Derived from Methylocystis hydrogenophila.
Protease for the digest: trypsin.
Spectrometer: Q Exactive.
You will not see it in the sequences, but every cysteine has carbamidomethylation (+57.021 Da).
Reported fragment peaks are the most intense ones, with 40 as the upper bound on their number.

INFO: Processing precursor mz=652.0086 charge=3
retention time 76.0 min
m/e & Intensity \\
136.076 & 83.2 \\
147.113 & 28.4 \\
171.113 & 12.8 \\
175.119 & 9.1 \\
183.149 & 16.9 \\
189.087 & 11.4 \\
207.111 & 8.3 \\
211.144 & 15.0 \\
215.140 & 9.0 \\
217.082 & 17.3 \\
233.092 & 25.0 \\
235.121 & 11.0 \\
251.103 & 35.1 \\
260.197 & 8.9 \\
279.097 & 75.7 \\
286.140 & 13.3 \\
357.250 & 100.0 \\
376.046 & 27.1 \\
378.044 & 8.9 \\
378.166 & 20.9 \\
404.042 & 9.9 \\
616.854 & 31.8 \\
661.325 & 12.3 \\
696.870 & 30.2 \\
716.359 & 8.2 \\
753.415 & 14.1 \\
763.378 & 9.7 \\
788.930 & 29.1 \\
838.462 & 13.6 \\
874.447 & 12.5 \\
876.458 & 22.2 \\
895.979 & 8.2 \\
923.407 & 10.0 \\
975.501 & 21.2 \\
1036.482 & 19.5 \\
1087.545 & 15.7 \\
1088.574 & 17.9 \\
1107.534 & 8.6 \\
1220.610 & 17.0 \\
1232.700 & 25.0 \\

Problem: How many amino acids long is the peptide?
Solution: The peptide is 17 residues long.

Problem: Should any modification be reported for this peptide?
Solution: No, there is none to report.

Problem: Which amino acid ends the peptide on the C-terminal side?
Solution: K = lysine.

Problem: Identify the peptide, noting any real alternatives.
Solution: YDVALCPTHDQALIPIK (confident)

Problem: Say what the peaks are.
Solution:
147.113  y1+
260.197  y2+
357.250  y3+
1232.700  y11+
616.854  y11++
696.870  y12++
753.415  y13++
788.930  y14++
838.462  y15++
895.979  y16++
279.097  b2+
378.166  b3+
251.103  a2+
171.113  int. VA
183.149  int. IP-CO
211.144  int. IP
286.140  int. DVA
136.076  Y immonium

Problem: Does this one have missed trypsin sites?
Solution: No.

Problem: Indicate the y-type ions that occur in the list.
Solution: y1, y2, y3, y11, y12, y13, y14, y15 and y16.

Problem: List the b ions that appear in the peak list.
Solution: b2 and b3.